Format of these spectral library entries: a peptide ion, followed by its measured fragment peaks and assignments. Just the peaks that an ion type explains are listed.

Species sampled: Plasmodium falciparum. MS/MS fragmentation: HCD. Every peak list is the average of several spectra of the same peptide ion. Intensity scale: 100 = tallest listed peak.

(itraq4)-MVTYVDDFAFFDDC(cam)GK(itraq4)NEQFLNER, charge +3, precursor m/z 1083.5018
136.076	46% = imm(Y)
145.108	91% = tag ion
158.092	8% = y1-NH3
175.119	53% = y1
201.123	8% = int. VT
219.113	11% = int. FA
228.134	9% = int. LN
235.108	10% = int. DF-CO
235.144	13% = int. YV-CO
237.123	25% = int. TY-CO
244.093	12% = int. NE
248.155	41% = a1
263.103	13% = int. DF
263.139	8% = int. YV
265.118	20% = int. TY
276.150	96% = b1
304.162	14% = y2
330.129	16% = int. VDD
334.140	12% = int. DFA
346.176	11% = int. VTY-H2O
347.224	13% = a2
364.187	9% = int. VTY
375.219	46% = b2
378.130	23% = int. DDF
401.178	13% = y3-NH3
418.205	26% = y3
449.169	21% = int. DDFA
458.256	100% = b3-H2O
476.267	48% = b3
531.290	24% = y4
611.335	24% = a4
621.320	35% = b4-H2O
639.330	35% = b4
678.358	25% = y5
689.865	10% = y10²⁺
738.399	18% = b5
761.369	10% = y11-NH3²⁺
769.880	56% = y11²⁺
806.417	27% = y6
827.394	30% = y12²⁺
853.426	14% = b6
935.461	13% = y7
958.440	10% = y14²⁺
968.452	27% = b7
1031.975	12% = y15²⁺
1049.502	18% = y8
1141.027	10% = y17²⁺
1538.752	12% = y11
1653.781	9% = y12
Conf.: 99%

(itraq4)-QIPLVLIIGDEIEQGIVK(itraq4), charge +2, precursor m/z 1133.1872
145.109	19% = tag ion
245.173	11% = a1
273.168	76% = b1
286.140	12% = int. IGD
291.216	49% = y1
310.213	18% = int. PLV
358.259	13% = a2
386.253	100% = b2
390.285	28% = y2
423.297	19% = int. IPLV
536.381	12% = int. PLVLI
560.390	25% = y4
596.390	41% = b4
695.459	48% = b5
808.544	41% = b6
921.630	23% = b7
1034.706	8% = b8
1231.667	24% = y10
1344.753	15% = y11
1345.747	17% = y11 13C
1570.927	10% = y13
Conf.: 99%